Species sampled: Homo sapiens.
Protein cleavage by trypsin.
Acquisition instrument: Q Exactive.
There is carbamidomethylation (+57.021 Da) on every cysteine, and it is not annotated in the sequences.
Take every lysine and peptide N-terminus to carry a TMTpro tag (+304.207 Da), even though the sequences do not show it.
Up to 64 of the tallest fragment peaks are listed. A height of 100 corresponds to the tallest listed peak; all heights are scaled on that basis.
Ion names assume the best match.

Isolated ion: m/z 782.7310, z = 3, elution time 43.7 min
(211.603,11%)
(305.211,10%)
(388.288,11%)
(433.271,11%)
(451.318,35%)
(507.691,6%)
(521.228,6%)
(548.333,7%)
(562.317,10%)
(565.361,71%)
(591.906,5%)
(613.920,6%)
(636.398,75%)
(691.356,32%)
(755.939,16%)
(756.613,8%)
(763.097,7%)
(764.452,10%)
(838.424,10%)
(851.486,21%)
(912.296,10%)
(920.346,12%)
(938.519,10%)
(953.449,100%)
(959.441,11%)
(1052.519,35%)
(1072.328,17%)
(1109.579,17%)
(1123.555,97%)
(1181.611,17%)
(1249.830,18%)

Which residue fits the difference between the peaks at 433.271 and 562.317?
The step is 129.046; glutamate (E) has residue mass 129.043 and matches it.

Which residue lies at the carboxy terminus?
Lysine, written K.

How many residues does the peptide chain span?
16 residues in total.

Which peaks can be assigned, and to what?
305.211: intact tag, 433.271: b1, 451.318: y1, 548.333: y2-17, 562.317: b2, 565.361: y2, 636.398: y3, 691.356: b3, 764.452: y4, 838.424: b4, 851.486: y5, 938.519: y6, 953.449: b5, 1052.519: b6, 1109.579: y8, 1123.555: b7

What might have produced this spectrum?
QEEFDVANNGSSQANK [very high]

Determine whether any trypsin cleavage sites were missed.
It has none.